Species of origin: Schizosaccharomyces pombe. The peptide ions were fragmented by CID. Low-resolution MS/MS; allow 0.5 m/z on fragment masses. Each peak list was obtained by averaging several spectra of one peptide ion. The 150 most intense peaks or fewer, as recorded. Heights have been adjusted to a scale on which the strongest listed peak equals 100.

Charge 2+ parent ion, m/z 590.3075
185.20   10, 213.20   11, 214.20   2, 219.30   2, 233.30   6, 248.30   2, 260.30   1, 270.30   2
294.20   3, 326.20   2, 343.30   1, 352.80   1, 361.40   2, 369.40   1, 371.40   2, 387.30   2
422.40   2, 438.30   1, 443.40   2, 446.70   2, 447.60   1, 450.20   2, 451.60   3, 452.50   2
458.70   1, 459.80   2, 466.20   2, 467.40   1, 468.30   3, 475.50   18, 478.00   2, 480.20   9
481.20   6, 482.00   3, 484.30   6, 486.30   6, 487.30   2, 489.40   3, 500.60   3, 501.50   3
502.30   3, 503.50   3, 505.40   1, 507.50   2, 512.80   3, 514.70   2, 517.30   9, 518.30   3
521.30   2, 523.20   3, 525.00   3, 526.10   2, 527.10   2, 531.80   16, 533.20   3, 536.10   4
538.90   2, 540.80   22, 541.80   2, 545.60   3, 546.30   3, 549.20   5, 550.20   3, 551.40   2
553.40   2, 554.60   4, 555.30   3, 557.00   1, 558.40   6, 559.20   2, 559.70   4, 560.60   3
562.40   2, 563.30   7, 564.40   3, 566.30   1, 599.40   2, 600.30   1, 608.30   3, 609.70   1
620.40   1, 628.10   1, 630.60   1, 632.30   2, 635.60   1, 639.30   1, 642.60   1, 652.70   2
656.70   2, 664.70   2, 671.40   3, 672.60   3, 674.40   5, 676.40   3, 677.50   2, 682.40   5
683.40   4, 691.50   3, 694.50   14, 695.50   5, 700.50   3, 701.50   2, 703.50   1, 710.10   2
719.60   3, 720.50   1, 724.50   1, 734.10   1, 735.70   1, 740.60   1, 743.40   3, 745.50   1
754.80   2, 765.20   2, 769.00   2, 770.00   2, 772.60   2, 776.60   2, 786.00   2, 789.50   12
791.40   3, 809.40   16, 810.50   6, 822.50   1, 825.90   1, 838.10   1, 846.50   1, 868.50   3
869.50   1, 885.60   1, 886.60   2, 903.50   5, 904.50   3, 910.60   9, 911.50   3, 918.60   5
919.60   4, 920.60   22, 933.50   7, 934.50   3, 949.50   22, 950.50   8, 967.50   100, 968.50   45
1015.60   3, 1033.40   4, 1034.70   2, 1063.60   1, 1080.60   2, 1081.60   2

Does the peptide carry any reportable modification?
Yes. Modification(s): oxidation on M9.

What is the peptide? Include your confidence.
#1 VLGTDLTWM(+15.99)K (prob. 99%)

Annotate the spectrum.
* 294.20 = y2
* 480.20 = y3
* 694.50 = y5
* 809.40 = y6
* 910.60 = y7
* 967.50 = y8
* 1080.60 = y9
* 540.80 = y9^2
* 213.20 = b2
* 486.30 = b5
* 700.50 = b7
* 563.30 = y4-H2O
* 676.40 = y5-H2O
* 791.40 = y6-H2O
* 949.50 = y8-H2O
* 475.50 = y8-H2O^2
* 531.80 = y9-H2O^2
* 468.30 = b5-H2O
* 682.40 = b7-H2O
* 868.50 = b8-H2O
* 1015.60 = b9-H2O
* 185.20 = a2
* 487.30 = b5+i
* 564.40 = y4-H2O+i
* 695.50 = y5+i
* 701.50 = b7+i
* 810.50 = y6+i
* 869.50 = b8-H2O+i
* 911.50 = y7+i
* 968.50 = y8+i

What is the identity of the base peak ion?
m/z 967.50 = y8; the last 8 residues (GTDLTWMK), charge 1+.

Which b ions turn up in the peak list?
b2, b5 and b7.